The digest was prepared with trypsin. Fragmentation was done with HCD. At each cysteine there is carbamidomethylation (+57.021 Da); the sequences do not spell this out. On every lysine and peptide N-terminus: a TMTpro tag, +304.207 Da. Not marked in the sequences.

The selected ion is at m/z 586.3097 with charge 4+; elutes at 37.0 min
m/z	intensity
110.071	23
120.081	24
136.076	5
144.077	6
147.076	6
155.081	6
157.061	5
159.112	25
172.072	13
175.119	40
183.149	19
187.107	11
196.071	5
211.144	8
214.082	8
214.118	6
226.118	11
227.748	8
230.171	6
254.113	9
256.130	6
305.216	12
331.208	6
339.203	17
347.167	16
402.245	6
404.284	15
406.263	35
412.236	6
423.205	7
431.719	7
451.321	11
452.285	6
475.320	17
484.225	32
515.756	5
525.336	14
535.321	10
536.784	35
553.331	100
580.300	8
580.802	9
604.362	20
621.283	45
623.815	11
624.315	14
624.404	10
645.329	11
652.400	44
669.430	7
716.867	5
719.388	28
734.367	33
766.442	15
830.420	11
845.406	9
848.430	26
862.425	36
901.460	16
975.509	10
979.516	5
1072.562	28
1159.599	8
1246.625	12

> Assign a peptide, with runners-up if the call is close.
1. TFVNGSSVSSPIQLHHGDR 99%

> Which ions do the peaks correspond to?
- imm. H, 110.071
- imm. F, 120.081
- internal-NG-CO, 144.077
- internal-SV-CO, 159.112
- internal-NG, 172.072
- y1, 175.119
- internal-PI-CO, 183.149
- internal-SV, 187.107
- internal-PI, 211.144
- internal-VN, 214.118
- whole tag, 305.216
- internal-PIQ, 339.203
- y3, 347.167
- b1, 406.263
- y7-NH3++, 423.205
- y7++, 431.719
- internal-PIQL, 452.285
- y4, 484.225
- a2, 525.336
- b2-H2O, 535.321
- y9++, 536.784
- b2, 553.331
- y10++, 580.300
- y10++ M+1, 580.802
- y5, 621.283
- y11++, 623.815
- y11++ M+1, 624.315
- a3, 624.404
- b3, 652.400
- y13++, 716.867
- y6, 734.367
- b4, 766.442
- y7-NH3, 845.406
- y7, 862.425
- y8, 975.509
- b7-H2O, 979.516
- y9, 1072.562
- y10, 1159.599
- y11, 1246.625

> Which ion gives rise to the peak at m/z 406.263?
Ion b1 is the peak at m/z 406.263: the first residue (T), charge 1+.